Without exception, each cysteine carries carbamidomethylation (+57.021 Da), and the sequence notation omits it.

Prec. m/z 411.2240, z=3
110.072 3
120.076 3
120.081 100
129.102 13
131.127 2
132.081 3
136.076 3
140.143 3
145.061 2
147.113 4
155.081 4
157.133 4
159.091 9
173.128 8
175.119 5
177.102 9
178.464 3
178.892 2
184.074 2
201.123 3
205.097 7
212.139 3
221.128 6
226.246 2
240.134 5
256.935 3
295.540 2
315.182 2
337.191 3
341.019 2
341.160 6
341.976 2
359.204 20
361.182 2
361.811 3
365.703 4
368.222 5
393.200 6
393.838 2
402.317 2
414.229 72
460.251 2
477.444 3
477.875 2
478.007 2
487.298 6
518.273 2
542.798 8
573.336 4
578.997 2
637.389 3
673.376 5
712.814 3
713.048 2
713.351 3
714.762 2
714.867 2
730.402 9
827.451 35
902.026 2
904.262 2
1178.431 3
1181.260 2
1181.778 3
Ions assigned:
  175.119 y1
  359.204 y3
  487.298 y4
  673.376 y5
  337.191 y5++
  730.402 y6
  365.703 y6++
  827.451 y7
  414.229 y7++
  542.798 y10++
  205.097 b2
  177.102 a2
  145.061 int. GS
  155.081 int. PG
  173.128 int. SI-CO
  201.123 int. SI
  315.182 int. WK
  341.160 int. PGW
  120.081 F immonium
  159.091 W immonium
Call: FGSIPGWKPSR (0.99)
Theoretical neutral mass: 1230.6509 Da
Explained intensity: 70%
Backbone bonds with an ion: 8 of 10
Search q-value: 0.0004
Stretches of unproven order: S3-I4, P9-S10

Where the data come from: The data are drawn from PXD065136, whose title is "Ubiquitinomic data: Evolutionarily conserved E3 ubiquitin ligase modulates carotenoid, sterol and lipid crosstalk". Source organism: Phaffia rhodozyma. Recorded for this sample: strain: CBS 6938; material: cells; time: 12 h culture; extract: K-ε-GG ubiquitin remnant peptide enrichment. Proteins were digested with trypsin. Acquired on Q Exactive HF-X with HCD.